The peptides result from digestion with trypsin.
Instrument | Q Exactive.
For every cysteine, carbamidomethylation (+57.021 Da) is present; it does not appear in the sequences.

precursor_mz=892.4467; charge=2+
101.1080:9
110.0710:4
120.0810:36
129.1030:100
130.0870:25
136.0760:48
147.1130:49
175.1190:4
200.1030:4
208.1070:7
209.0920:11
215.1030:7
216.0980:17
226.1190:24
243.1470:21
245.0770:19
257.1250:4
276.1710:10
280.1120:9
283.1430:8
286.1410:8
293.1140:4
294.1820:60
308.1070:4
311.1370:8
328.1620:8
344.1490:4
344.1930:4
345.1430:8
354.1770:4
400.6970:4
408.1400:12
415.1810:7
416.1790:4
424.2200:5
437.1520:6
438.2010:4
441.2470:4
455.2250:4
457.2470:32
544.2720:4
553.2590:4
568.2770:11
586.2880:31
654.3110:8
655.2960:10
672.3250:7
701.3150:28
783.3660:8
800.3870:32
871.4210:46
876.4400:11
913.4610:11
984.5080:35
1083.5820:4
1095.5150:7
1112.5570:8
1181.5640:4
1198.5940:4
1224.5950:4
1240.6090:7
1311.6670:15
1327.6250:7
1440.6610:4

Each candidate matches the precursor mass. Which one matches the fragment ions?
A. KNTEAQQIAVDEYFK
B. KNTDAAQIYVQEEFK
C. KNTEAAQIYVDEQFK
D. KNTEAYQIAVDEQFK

The peptide is KNTEAQQIAVDEYFK (A). In terms of matched b and y ions, the counts are 20 for A, 4 for B, 7 for C and 7 for D.

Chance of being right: 0.99
Peaks accounted for:
ion	m/z
a1	101.1080
Imm-F	120.0810
y1-H2O	129.1030
y1-NH3	130.0870
Imm-Y	136.0760
y1	147.1130
int. AQ	200.1030
int. VD	215.1030
int. NT	216.0980
b2-NH3	226.1190
b2	243.1470
int. DE	245.0770
int. QQ	257.1250
y2-H2O	276.1710
int. YF-CO	283.1430
int. AVD	286.1410
int. EY	293.1140
y2	294.1820
int. YF	311.1370
int. AQQ	328.1620
b3	344.1930
int. NTE	345.1430
b7 2+	400.6970
int. DEY	408.1400
int. AVDE	415.1810
int. NTEA	416.1790
int. AQQI	441.2470
b4-H2O	455.2250
y3	457.2470
b5	544.2720
y4-H2O	568.2770
y4	586.2880
b6-H2O	654.3110
b6-NH3	655.2960
b6	672.3250
y5	701.3150
b7-NH3	783.3660
b7	800.3870
y7	871.4210
b8	913.4610
b9	984.5080
b10	1083.5820
y9-NH3	1095.5150
y9	1112.5570
b11-NH3	1181.5640
b11	1198.5940
y10	1240.6090
y11	1311.6670
b12	1327.6250